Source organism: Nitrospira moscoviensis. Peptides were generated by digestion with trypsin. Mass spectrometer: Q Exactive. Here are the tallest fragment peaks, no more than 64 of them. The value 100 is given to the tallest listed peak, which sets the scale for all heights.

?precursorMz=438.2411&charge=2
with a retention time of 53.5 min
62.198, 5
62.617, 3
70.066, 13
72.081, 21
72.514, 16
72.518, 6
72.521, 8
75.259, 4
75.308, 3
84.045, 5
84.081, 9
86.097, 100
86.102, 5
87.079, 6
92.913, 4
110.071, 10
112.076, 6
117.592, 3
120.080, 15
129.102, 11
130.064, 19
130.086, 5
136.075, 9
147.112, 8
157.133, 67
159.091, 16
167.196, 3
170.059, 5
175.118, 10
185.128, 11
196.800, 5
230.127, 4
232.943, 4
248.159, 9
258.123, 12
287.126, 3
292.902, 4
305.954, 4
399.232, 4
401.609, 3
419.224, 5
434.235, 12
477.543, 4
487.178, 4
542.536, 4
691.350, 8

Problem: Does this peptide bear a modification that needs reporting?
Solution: No modifications to list.

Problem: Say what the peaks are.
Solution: 147.112 (y1), 248.159 (y2), 434.235 (y3), 691.350 (y5), 185.128 (b2), 129.102 (y1-18), 130.086 (y1-17), 157.133 (a2), 230.127 (int. AW-28), 258.123 (int. AW), 84.081 (imm(K-17)), 86.097 (imm(L/I)), 159.091 (imm(W))

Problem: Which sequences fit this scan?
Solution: AIAWWTK 98%

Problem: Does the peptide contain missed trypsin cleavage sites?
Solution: There are none.

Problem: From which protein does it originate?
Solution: Uncharacterized protein (NITMOv2_0793, A0A0K2G8E1), residues 239 to 245.